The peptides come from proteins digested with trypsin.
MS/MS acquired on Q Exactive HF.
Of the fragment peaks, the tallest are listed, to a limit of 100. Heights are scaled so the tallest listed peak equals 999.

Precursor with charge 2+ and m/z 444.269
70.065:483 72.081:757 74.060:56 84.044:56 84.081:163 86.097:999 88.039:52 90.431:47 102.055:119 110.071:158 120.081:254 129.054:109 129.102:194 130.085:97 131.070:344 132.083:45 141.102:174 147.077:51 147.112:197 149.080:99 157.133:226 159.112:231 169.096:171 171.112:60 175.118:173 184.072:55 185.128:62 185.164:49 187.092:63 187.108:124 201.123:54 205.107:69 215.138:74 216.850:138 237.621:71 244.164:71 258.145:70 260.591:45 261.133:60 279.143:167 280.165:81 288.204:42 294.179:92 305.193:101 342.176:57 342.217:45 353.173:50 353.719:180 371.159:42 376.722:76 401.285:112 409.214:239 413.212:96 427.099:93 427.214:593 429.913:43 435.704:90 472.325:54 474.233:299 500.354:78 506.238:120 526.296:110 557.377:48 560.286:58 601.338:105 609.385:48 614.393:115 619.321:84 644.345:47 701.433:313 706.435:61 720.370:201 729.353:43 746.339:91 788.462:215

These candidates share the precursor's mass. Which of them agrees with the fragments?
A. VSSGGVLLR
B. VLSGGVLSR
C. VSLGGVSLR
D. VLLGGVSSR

A, sequence VSSGGVLLR. Counting the matched b and y ions gives 9 for A, 2 for B, 5 for C and 2 for D.

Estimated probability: 99%
Labelled peaks:
y1: 175.118
y2: 288.204
y3: 401.285
y4: 500.354
y5: 557.377
y6: 614.393
y7: 701.433
y8: 788.462
b2: 187.108
y7-H2O++: 342.217
b2-H2O: 169.096
a2: 159.112
imm V: 72.081
imm L/I: 86.097